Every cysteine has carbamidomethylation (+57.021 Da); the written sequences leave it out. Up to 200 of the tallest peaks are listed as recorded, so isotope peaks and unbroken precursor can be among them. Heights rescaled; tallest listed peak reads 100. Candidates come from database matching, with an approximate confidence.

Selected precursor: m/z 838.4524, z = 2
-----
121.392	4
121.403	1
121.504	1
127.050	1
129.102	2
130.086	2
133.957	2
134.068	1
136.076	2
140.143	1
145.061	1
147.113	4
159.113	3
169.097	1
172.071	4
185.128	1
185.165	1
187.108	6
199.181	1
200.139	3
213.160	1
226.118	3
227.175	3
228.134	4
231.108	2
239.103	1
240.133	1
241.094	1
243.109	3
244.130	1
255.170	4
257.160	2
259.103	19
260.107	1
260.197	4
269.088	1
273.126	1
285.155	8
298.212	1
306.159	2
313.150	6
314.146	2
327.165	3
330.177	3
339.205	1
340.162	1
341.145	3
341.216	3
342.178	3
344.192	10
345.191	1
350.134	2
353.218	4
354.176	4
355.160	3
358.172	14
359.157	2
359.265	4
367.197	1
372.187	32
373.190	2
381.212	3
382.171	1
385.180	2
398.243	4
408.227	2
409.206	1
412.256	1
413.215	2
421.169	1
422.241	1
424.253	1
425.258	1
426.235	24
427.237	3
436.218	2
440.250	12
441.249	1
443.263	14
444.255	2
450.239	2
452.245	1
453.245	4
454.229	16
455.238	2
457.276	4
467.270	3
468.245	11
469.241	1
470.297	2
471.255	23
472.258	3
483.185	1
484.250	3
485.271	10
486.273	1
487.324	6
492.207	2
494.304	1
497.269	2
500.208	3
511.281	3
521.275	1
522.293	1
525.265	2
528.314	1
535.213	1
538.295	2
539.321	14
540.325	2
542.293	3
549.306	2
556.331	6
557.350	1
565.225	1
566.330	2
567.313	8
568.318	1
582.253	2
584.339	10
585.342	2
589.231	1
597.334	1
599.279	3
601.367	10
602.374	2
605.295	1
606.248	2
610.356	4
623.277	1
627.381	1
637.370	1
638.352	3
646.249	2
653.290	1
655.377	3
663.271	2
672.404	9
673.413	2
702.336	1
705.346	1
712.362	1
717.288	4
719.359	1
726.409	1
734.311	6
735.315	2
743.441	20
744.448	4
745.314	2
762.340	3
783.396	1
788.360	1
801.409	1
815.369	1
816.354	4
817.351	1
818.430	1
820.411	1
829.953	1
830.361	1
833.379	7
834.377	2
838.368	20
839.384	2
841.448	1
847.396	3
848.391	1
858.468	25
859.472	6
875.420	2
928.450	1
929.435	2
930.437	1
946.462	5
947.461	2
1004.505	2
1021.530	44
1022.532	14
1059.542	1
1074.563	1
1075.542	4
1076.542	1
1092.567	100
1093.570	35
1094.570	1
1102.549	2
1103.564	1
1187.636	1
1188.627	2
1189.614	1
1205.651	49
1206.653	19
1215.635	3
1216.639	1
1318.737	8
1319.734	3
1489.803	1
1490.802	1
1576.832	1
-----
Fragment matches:
ion	m/z
y1	147.113
y2	260.197
y3	359.265
y4	487.324
y5	601.367
y6	672.404
y7	743.441
y8	858.468
y9	1021.530
y10	1092.567
y11	1205.651
y12	1318.737
y14	1489.803
y15	1576.832
b2	187.108
b3	244.130
b4	358.172
b5	471.255
b6	584.339
b7	655.377
b10	1004.505
b11	1075.542
y1-H2O	129.102
y1-NH3	130.086
y4-NH3	470.297
y7-NH3	726.409
y8-NH3	841.448
y10-H2O	1074.563
y11-H2O	1187.636
y11-NH3	1188.627
b2-H2O	169.097
b3-H2O	226.118
b4-H2O	340.162
b4-NH3	341.145
b5-H2O	453.245
b5-NH3	454.229
b6-H2O	566.330
b6-NH3	567.313
b7-H2O	637.370
b7-NH3	638.352
b8-NH3	801.409
a2	159.113
a4	330.177
a5	443.263
a7	627.381
int SG-H2O	127.050
int SG	145.061
int GN	172.071
int IA	185.128
int VI-CO	185.165
int LI-CO	199.181
int NL-CO	200.139
int VI	213.160
int LI	227.175
int NL	228.134
int SGN-H2O	241.094
int NQ	243.109
int SGN	259.103
int GNL	285.155
int LIA	298.212
int ANQ	314.146
int NLI	341.216
int NQV	342.178
int AYD	350.134
int SGNL	372.187
int AANQ	385.180
int GNLI	398.243
int NLIA	412.256
int ANQV	413.215
int AYDA	421.169
imm. Y	136.076
int SGN M+1	260.107
int SGNL M+1	373.190
b5 M+1	472.258
b6-NH3 M+1	568.318
b6 M+1	585.342
y5 M+1	602.374
y6 M+1	673.413
y7 M+1	744.448
y8 M+1	859.472
y9 M+1	1022.532
b11 M+1	1076.542
y10 M+1	1093.570
y10 M+2	1094.570
y11 M+1	1206.653
y12 M+1	1319.734
y14 M+1	1490.802
Likeliest peptide: VSGNLIAYDAANQVIK
Confidence: 0.99
PTMs: none
Elemental formula: C74H122N20O24
Calculated mass: 1674.8941 Da
Precursor error: -2.3 ppm
Source protein: Uncharacterized protein (PBR_1968, D8DWD8)
Species: Segatella baroniae
Order taken from the database: none

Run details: Organism(s): Segatella baroniae B14. Protein extraction, SDS-PAGE, in-gel tryptic digest, STAGE tips; nano-LC (C18, 110 min gradient) on Q Exactive HF-X, label-free quantification with MaxQuant. Sample details: strain: B14; material: cells; medium: M2-B. Proteins were subjected to digestion with trypsin. Tandem mass spectra were obtained by HCD.